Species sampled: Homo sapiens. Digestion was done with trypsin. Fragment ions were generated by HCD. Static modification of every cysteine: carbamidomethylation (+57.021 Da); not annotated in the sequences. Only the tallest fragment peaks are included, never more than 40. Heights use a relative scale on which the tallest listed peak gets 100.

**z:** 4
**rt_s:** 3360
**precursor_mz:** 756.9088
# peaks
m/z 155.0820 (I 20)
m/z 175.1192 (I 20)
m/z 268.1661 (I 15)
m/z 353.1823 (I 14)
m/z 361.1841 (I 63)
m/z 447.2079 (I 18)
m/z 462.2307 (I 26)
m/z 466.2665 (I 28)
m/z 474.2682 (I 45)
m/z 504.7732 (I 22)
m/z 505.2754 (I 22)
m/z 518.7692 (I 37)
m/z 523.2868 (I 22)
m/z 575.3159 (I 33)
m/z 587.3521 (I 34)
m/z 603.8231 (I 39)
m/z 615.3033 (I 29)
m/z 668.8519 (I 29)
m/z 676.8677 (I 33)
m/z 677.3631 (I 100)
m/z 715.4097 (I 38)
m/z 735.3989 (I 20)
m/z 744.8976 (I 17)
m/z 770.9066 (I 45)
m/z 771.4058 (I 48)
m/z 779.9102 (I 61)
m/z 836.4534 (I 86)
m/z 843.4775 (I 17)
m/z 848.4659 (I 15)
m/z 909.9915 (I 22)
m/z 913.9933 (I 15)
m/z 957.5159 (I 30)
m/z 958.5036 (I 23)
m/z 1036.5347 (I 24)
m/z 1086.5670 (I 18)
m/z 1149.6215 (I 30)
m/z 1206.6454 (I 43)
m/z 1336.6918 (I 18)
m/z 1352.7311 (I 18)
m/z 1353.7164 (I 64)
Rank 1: ATHHPAPGPGLLGPPSAIPGLQ(deam)NQQLLGER (0.55); ATHHPAPGPGLLGPPSAIPGLQN(deam)QQLLGER (0.40)
Protein: Voltage-dependent L-type calcium channel subunit beta-3 (CACNB3, P54284); Protein's organism: Homo sapiens
What each peak is (best match):
b2-H2O: 155.08
y1: 175.12
int PGL: 268.17
int PPSA: 353.18
y3: 361.18
b4: 447.21
b10^2+: 462.23
int PPSAI: 466.27
y4: 474.27
b11^2+: 518.77
int PSAIPG: 523.29
b12^2+: 575.32
y5: 587.35
b13^2+: 603.82
b6: 615.30
y12-NH3^2+: 668.85
y12^2+: 677.36
y6: 715.41
b16-H2O^2+: 735.40
b17-H2O^2+: 770.91
b17-H2O^2+ iso1: 771.41
b17^2+: 779.91
b18^2+: 836.45
y7: 843.48
y17^2+: 909.99
y8: 957.52
b11: 1036.53
y9: 1086.57
b12: 1149.62
b13: 1206.65
y12-NH3: 1336.69
b28-NH3^2+: 1352.73
y12: 1353.72